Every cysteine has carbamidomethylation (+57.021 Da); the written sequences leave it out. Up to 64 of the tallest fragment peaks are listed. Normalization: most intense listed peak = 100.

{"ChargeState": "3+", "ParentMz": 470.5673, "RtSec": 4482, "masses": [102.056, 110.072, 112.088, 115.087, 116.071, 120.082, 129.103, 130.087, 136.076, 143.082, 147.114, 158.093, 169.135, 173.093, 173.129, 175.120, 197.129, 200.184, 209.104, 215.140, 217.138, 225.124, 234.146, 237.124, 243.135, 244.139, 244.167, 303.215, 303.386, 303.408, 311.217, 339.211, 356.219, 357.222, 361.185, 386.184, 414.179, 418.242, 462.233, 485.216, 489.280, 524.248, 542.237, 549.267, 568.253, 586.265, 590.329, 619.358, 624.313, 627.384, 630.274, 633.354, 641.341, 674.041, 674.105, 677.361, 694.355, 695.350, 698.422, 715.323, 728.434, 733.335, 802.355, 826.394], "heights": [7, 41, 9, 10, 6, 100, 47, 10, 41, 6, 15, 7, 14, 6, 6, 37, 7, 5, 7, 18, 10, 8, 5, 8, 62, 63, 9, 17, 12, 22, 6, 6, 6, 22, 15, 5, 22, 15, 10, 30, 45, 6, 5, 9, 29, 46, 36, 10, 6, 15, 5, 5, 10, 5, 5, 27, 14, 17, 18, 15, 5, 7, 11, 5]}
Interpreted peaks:
| m/z | ion |
|---|---|
| 102.056 | a1+ |
| 110.072 | H immonium |
| 112.088 | R-NH3 immonium |
| 120.082 | F immonium |
| 129.103 | y1-H2O+ |
| 130.087 | y1-NH3+ |
| 147.114 | y1+ |
| 173.093 | internal-AT |
| 209.104 | internal-HA |
| 303.215 | y2+ |
| 386.184 | a3+ |
| 414.179 | b3+ |
| 418.242 | y3+ |
| 485.216 | b4+ |
| 489.280 | y4+ |
| 568.253 | b5-H2O+ |
| 586.265 | b5+ |
| 590.329 | y5+ |
| 677.361 | y6+ |
| 715.323 | b6-H2O+ |
| 733.335 | b6+ |
| 802.355 | b7-H2O+ |
Ranking:
1. (+27.99)-TFHATFSTADRK - 80%
2. another sequence or form - 20%
Measured neutral mass: 1408.680 Da

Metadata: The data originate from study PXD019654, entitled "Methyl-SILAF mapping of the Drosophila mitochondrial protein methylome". The sample derives from Drosophila melanogaster. Enzymatic digestion was performed using trypsin. MS2 fragmentation method: HCD.